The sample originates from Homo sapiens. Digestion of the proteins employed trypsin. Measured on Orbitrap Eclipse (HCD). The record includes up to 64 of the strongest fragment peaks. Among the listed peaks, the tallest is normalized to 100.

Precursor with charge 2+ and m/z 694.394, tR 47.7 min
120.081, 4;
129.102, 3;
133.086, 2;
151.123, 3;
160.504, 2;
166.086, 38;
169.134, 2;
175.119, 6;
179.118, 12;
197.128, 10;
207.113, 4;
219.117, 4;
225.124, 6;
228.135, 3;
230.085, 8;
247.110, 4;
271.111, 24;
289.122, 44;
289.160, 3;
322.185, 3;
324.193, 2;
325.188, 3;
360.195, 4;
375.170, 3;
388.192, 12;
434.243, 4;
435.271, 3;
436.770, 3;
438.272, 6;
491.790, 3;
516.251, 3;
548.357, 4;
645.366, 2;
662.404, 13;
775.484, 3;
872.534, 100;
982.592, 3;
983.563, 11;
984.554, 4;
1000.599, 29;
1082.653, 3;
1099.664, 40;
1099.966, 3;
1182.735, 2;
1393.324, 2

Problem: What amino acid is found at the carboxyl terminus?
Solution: That is arginine (R).

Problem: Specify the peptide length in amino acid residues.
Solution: A total of 11 residues.

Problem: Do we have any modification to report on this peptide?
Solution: Yes, as follows: acetylation on the N-terminus and oxidation on M2.

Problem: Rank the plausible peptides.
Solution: [Acetyl]-VM[Oxidation]VQPINLIFR
Match confidence: 85%
Other possibilities: n/a

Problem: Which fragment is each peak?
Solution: 175.119 (y1 +R), 322.185 (y2 +F), 435.271 (y3 +I), 548.357 (y4 +L), 662.404 (y5 +N), 775.484 (y6 +I), 872.534 (y7 +P), 436.770 (y7(2+)), 1000.599 (y8 +Q), 1099.664 (y9 +V), 289.122 (b2 +[Acetyl]-VM[Oxidation]), 388.192 (b3 +V), 516.251 (b4 +Q), 645.366 (y5-17), 983.563 (y8-17), 1082.653 (y9-17), 225.124 (b2-64), 271.111 (b2-18), 324.193 (b3-64), 360.195 (a3), 219.117 (M[Oxidation]V-28 internal), 228.135 (VQ internal), 247.110 (M[Oxidation]V internal), 325.188 (VQP internal), 375.170 (M[Oxidation]VQ internal), 438.272 (VQPI internal), 120.081 (imm(F))

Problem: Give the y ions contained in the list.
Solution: y1, y2, y3, y4, y5, y6, y7, y8 and y9.

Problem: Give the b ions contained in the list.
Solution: b2, b3 and b4.